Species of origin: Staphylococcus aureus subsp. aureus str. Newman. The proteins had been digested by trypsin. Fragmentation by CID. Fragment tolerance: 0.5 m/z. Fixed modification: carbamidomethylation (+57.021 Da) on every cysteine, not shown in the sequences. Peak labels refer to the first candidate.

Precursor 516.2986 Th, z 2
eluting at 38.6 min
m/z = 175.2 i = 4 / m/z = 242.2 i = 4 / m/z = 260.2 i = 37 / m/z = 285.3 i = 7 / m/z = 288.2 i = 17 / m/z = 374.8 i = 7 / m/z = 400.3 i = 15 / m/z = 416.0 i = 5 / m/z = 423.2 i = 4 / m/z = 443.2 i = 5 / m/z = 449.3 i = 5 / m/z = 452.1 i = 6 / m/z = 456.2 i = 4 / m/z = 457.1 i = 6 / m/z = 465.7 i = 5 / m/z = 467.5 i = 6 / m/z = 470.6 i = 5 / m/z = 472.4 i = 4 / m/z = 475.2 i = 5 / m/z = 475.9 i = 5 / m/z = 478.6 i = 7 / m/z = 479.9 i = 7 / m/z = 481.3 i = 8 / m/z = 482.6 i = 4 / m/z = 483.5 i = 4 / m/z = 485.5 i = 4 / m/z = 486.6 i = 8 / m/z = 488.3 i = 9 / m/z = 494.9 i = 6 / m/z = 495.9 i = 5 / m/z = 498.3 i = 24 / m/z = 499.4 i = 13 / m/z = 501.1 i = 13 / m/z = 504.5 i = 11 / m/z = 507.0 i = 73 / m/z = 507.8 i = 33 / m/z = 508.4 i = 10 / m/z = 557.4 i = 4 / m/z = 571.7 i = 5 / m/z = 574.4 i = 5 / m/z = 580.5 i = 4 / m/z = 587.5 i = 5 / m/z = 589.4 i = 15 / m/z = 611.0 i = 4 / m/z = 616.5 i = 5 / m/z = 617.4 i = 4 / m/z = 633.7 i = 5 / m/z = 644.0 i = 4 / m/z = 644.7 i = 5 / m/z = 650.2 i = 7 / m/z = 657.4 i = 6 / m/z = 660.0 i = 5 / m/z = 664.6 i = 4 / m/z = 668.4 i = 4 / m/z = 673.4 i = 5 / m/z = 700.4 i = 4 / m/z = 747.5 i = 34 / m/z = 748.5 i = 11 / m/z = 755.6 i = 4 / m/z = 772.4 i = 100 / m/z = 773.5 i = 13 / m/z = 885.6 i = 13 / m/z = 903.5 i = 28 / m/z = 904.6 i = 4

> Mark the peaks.
y2 +LK (260.2), y6 (747.5), y8 +GV (903.5), b3 +KGV (285.3), b6 +PQF (657.4), b7 +D (772.4), b8 +L (885.6), y2-H2O (242.2), parent-H2O++ (507.0), y6 13C (748.5), b7 13C (773.5), y8 13C (904.6)

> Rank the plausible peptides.
KGVPQFDLK
Confidence: 0.98

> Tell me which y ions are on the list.
y2, y6 and y8.

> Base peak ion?
It is b7 at m/z 772.4: the first 7 residues (KGVPQFD), charge 1+.